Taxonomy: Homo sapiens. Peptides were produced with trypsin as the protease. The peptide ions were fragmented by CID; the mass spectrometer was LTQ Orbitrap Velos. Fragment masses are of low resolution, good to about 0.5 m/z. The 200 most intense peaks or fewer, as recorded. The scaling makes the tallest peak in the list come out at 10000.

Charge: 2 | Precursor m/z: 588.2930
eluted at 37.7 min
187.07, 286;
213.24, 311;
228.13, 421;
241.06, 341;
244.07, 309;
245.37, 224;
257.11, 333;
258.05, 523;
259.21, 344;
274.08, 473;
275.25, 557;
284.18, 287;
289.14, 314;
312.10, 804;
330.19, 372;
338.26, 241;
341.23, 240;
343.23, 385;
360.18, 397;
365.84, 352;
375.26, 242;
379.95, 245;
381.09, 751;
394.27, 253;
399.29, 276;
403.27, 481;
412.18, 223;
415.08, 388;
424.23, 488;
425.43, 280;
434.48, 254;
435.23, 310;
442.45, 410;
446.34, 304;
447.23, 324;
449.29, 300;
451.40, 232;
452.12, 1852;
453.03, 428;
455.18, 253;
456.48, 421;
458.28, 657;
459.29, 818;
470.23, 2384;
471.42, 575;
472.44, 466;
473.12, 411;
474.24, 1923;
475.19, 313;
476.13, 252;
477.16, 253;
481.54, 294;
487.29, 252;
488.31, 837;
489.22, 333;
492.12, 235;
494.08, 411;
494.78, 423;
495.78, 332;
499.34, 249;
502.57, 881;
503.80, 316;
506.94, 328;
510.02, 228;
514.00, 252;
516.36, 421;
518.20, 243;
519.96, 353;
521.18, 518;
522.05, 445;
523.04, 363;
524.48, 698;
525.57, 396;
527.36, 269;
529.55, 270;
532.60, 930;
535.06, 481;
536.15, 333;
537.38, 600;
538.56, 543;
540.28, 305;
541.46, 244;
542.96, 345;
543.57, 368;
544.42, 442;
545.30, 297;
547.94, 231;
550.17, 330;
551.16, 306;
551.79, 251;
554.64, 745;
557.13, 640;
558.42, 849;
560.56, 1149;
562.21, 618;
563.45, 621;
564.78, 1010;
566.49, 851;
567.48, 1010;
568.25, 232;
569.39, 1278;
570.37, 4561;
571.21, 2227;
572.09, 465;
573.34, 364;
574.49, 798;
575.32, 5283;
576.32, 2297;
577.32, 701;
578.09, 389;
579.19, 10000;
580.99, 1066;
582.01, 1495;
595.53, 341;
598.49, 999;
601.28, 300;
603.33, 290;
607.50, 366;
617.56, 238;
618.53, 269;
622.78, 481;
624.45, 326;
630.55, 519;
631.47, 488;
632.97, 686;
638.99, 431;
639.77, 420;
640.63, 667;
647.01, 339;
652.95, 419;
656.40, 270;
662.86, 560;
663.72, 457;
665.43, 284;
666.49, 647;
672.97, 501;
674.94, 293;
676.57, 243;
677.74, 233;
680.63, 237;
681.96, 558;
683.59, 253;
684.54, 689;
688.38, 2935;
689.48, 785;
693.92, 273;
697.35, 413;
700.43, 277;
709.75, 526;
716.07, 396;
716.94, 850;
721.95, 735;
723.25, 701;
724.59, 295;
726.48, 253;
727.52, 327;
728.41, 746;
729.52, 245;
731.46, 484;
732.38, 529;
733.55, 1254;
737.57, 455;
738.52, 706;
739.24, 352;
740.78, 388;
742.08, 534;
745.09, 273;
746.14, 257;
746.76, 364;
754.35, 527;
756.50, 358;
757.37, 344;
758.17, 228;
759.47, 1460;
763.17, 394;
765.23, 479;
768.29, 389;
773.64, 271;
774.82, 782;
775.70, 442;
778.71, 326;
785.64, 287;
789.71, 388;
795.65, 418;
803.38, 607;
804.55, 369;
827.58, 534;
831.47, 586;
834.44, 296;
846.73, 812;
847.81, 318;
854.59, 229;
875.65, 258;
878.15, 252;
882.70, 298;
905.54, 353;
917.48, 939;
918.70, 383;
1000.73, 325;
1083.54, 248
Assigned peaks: 403.27 [y3 +EVR], 474.24 [y4 +A], 575.32 [y5 +T], 688.38 [y6 +L], 759.47 [y7 +A], 917.48 [y9 +AS], 459.29 [y9(2+)], 330.19 [b3 +EEA], 488.31 [b5 +SA], 601.28 [b6 +L], 241.06 [b2-H2O], 312.10 [b3-H2O], 470.23 [b5-H2O], 579.19 [precursor-H2O(2+)], 471.42 [b5-H2O 13C], 475.19 [y4 13C], 489.22 [b5 13C], 576.32 [y5 13C], 689.48 [y6 13C]
Peptide: EEASALTAEVR - 0.99
Calculated mass: 1174.5830 Da
Mass error: -9.8 ppm
Share of listed intensity explained: 28%
Backbone bonds with an ion: 7 of 10
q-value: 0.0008
Observed mass: 1174.571 Da